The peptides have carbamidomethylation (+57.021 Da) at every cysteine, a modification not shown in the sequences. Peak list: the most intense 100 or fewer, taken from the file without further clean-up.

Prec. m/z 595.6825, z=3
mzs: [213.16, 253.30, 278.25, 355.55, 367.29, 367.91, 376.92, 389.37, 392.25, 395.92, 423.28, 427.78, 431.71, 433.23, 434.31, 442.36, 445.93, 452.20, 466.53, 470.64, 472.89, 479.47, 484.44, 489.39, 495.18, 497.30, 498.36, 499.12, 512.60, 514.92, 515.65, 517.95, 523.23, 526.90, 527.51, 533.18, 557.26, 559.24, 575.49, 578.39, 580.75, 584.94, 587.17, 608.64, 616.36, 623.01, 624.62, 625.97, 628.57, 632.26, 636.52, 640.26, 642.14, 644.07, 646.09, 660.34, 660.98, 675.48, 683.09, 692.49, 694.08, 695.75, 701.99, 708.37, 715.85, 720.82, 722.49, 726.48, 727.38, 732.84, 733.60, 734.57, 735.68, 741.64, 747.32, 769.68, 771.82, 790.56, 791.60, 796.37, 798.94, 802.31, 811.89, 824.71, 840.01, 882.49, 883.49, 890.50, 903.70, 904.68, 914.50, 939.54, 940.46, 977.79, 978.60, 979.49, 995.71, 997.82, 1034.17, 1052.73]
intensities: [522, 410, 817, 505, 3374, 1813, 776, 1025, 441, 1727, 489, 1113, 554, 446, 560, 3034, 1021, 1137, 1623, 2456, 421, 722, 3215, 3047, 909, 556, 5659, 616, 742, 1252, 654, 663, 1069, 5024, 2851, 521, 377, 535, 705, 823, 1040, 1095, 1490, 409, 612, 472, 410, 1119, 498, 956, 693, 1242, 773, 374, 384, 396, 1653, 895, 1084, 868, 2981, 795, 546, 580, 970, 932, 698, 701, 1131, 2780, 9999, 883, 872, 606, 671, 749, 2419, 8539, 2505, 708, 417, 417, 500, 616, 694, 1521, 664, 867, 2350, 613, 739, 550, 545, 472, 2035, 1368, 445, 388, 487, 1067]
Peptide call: IREIQELIGPLGFTAK 0.99
Elemental formula: C82H137N21O23 | Calculated monoisotopic mass: 1784.0196 Da | From protein: dITP/XTP pyrophosphatase (rdgB, A0A8I2GQC7) | Residues: 19-34 | Species: Rhizobium leguminosarum | Order taken from the database: I1-E3, I4-E6, F13-K16
Ions assigned: y7++ = 367.29; y8++ = 395.92; y4 = 466.53; a4 = 484.44; b8-H2O++ = 489.39; b8++ = 498.36; y5 = 523.23; b9++ = 526.90; b10++ = 575.49; b11++ = 632.26; y6 = 636.52; y13++ = 694.08; y7 = 733.60; y7 iso1 = 734.57; b6 = 769.68; y8 = 790.56; y8 iso1 = 791.60; b7 = 882.49; b7 iso1 = 883.49; y9 = 903.70; y9 iso1 = 904.68; b8 = 995.71; b9 = 1052.73

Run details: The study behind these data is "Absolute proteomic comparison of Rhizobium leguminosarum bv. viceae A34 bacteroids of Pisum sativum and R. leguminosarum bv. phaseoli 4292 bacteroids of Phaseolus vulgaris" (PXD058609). Experimental condition: material: root nodule bacteroids. The protein sample was treated with trypsin for digestion. Spectra were recorded on LTQ Orbitrap using CID fragmentation. Fragment tolerance: 0.5 m/z.